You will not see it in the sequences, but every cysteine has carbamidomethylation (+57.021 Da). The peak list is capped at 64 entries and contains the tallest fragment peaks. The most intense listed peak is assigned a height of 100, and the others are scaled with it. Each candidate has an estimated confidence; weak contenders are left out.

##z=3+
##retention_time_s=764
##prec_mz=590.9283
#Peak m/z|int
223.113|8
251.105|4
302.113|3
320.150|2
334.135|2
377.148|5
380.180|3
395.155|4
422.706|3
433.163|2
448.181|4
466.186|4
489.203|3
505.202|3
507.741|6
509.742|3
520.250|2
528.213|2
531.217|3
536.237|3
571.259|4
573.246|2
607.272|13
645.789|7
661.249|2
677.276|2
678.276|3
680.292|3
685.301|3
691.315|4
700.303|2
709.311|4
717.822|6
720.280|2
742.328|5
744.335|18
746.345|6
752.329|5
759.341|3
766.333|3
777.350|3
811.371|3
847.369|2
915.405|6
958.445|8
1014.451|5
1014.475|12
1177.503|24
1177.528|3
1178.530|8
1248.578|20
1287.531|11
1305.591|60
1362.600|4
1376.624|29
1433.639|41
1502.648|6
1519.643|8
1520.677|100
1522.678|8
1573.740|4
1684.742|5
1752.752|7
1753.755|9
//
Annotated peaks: 520.25: y5; 607.27: y6 +S; 744.34: y7 +H; 1014.48: y10 +GNV; 507.74: y10++; 1177.53: y11 +Y; 1248.58: y12 +A; 1305.59: y13 +G; 1376.62: y14 +A; 1433.64: y15 +G; 1520.68: y16 +S; 251.11: b2 +SY; 395.16: b4 +SG; 466.19: b5 +A; 680.29: y14-NH3++; 1502.65: y16-H2O; 752.33: y16-NH3++; 377.15: b4-H2O; 448.18: b5-H2O; 505.20: b6-H2O
Proposed peptide: SYSGAGAYGNVHSNSGSR
Reliability: 99%
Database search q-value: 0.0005; Protein: Fibroin 2A (A0A8K1SRZ6); Neutral mass: 1769.763 Da; Stretches of unproven order: S1-Y2, G9-V11, N14-R18

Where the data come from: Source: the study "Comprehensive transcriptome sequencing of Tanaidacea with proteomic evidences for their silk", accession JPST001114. The biological source of the sample is Zeuxo ezoensis. Protein cleavage by trypsin. Recorded on timsTOF Pro.